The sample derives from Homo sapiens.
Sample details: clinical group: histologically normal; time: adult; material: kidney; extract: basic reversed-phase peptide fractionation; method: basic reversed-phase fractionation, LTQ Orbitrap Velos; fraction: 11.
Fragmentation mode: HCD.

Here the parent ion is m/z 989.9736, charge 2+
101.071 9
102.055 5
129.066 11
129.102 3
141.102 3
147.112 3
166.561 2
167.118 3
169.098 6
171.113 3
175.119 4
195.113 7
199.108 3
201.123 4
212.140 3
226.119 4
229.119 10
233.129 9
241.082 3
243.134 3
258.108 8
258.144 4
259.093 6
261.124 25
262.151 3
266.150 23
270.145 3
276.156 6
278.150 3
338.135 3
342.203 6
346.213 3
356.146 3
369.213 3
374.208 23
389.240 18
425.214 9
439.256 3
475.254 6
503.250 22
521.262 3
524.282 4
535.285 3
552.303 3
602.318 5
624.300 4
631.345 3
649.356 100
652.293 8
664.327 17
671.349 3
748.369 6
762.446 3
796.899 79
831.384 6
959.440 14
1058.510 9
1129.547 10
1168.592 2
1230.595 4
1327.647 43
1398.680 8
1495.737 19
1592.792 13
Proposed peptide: GAEEPPAPTAVQC[+57.0215]FVYSR
Probability: 99%
Calculated mass: 1977.9255 Da
Explained intensity: 57%
Protein's organism: Homo sapiens
Observed mass: 1977.933 Da
Order not shown by the fragments: G1-A2
Ions assigned: {"101.071": "a2", "102.055": "immonium E", "129.066": "b2", "141.102": "internal PA-CO", "167.118": "internal PP-CO", "169.098": "internal PA", "171.113": "internal AV", "175.119": "y1", "195.113": "internal PP", "199.108": "internal PT", "241.082": "internal EE-H2O", "258.108": "b3", "259.093": "internal EE", "262.151": "y2", "266.150": "internal PPA", "270.145": "internal APT", "338.135": "internal EEP-H2O", "356.146": "internal EEP", "369.213": "internal PTAV", "425.214": "y3", "524.282": "y4", "535.285": "internal PPAPTA", "624.300": "a7", "652.293": "b7", "664.327": "y11^2", "671.349": "y5", "748.369": "y13^2", "796.899": "y14^2", "831.384": "y6", "959.440": "y7", "1058.510": "y8", "1129.547": "y9", "1230.595": "y10", "1327.647": "y11", "1398.680": "y12", "1495.737": "y13", "1592.792": "y14"}